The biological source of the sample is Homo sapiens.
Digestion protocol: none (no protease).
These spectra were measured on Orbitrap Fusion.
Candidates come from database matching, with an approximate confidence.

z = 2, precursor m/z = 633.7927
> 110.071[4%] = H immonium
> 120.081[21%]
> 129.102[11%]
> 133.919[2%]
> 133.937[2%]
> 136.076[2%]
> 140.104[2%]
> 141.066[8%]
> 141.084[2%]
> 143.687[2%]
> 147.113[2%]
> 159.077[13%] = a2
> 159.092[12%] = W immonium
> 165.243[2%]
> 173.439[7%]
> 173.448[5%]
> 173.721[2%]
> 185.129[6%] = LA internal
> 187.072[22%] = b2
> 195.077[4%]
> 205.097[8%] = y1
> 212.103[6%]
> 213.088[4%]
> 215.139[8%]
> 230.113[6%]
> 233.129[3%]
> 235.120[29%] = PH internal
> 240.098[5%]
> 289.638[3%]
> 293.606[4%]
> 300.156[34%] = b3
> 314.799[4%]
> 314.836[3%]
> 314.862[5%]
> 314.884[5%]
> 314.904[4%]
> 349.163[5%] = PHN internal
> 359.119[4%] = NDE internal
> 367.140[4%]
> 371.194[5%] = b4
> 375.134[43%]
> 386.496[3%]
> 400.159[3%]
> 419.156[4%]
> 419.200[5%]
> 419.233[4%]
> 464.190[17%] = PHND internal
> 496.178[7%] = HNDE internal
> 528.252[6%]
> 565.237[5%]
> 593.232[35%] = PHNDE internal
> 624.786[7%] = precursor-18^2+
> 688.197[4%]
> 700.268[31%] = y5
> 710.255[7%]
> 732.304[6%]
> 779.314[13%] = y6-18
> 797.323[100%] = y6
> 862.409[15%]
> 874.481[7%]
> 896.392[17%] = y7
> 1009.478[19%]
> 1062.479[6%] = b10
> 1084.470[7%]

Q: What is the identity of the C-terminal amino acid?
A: Tryptophan, written W.

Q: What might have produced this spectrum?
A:
1. GELAVPHNDEW 99%

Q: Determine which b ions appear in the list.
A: b2, b3, b4 and b10.

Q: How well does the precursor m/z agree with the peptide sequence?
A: Compared with the calculated m/z (633.7911), the error amounts to +2.5 ppm.

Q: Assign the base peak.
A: The peak at m/z 797.323 comes from y6, that is, the last 6 residues (PHNDEW), charge 1+.

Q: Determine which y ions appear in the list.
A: y1, y5, y6 and y7.